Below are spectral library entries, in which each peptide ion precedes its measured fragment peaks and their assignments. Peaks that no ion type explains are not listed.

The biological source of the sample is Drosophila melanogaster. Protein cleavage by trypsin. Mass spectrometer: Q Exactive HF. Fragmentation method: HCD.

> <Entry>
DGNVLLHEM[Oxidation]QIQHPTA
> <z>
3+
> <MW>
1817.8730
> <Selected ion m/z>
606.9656
• mz 145.062 intens 25 <a2>
• mz 172.073 intens 12 <int(GN)>
• mz 173.057 intens 33 <b2>
• mz 185.165 intens 43 <int(VL-CO)>
• mz 191.103 intens 11 <y2>
• mz 199.109 intens 19 <int(PT)>
• mz 213.161 intens 16 <int(VL)>
• mz 251.152 intens 22 <int(LH)>
• mz 266.125 intens 9 <int(QH)>
• mz 269.089 intens 33 <b3-H2O>
• mz 270.147 intens 12 <y3-H2O>
• mz 287.100 intens 66 <b3>
• mz 288.156 intens 100 <y3>
• mz 358.175 intens 17 <a4>
• mz 364.237 intens 11 <int(LLH)>
• mz 386.168 intens 14 <b4>
• mz 407.209 intens 13 <y4-H2O>
• mz 425.216 intens 16 <y4>
• mz 553.277 intens 11 <y5>
• mz 572.283 intens 9 <y10-CH4SO++>
• mz 595.772 intens 10 <y10-NH3++>
• mz 604.276 intens 32 <y10++>
• mz 628.825 intens 10 <y11-CH4SO++>
• mz 660.822 intens 37 <y11++>
• mz 666.360 intens 10 <y6>
• mz 685.369 intens 9 <y12-CH4SO++>
• mz 717.365 intens 43 <y12++>
• mz 777.389 intens 9 <y7-NH3>
• mz 941.464 intens 14 <y8>
• mz 1006.496 intens 11 <y9-CH4SO>
• mz 1070.495 intens 18 <y9>
• mz 1207.562 intens 10 <y10>
Posterior probability: 0.99

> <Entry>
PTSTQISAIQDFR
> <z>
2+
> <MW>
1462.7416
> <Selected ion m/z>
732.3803
• mz 101.071 intens 3 <immonium Q>
• mz 120.081 intens 4 <immonium F>
• mz 171.113 intens 28 <a2>
• mz 173.129 intens 13 <int(IS-CO)>
• mz 175.119 intens 10 <y1>
• mz 181.097 intens 7 <b2-H2O>
• mz 199.108 intens 19 <b2>
• mz 201.124 intens 17 <int(IS)>
• mz 230.114 intens 3 <int(TQ)>
• mz 268.130 intens 15 <b3-H2O>
• mz 286.140 intens 9 <b3>
• mz 299.134 intens 3 <int(STQ-H2O)>
• mz 317.146 intens 7 <int(STQ)>
• mz 322.188 intens 59 <y2>
• mz 343.199 intens 5 <int(TQI)>
• mz 369.177 intens 10 <b4-H2O>
• mz 387.190 intens 5 <b4>
• mz 437.219 intens 5 <y3>
• mz 497.235 intens 8 <b5-H2O>
• mz 515.250 intens 19 <b5>
• mz 565.276 intens 13 <y4>
• mz 600.338 intens 6 <a6>
• mz 628.331 intens 8 <b6>
• mz 678.353 intens 9 <y5>
• mz 749.392 intens 15 <y6>
• mz 836.429 intens 100 <y7>
• mz 949.513 intens 65 <y8>
• mz 1060.552 intens 5 <y9-NH3>
• mz 1077.569 intens 31 <y9>
• mz 1178.631 intens 23 <y10>
• mz 1265.656 intens 53 <y11>
• mz 1366.709 intens 25 <y12>
Posterior probability: 0.99

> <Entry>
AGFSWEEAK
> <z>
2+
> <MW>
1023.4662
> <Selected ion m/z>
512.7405
• mz 84.082 intens 4 <immonium K-NH3>
• mz 101.072 intens 7 <a2>
• mz 120.081 intens 100 <immonium F>
• mz 129.066 intens 14 <b2>
• mz 129.102 intens 7 <y1-H2O>
• mz 130.087 intens 5 <y1-NH3>
• mz 147.113 intens 8 <y1>
• mz 159.092 intens 6 <immonium W>
• mz 177.103 intens 10 <int(GF-CO)>
• mz 205.099 intens 4 <int(GF)>
• mz 207.113 intens 9 <int(FS-CO)>
• mz 218.151 intens 18 <y2>
• mz 235.110 intens 7 <int(FS)>
• mz 274.119 intens 6 <int(SW)>
• mz 276.135 intens 4 <b3>
• mz 329.183 intens 6 <y3-H2O>
• mz 347.195 intens 9 <y3>
• mz 445.177 intens 5 <int(WEE)>
• mz 448.717 intens 5 <y7++>
• mz 458.228 intens 6 <y4-H2O>
• mz 468.214 intens 6 <y8-H2O++>
• mz 476.237 intens 14 <y4>
• mz 662.318 intens 24 <y5>
• mz 749.350 intens 60 <y6>
• mz 896.419 intens 11 <y7>
• mz 953.435 intens 13 <y8>
Posterior probability: 0.99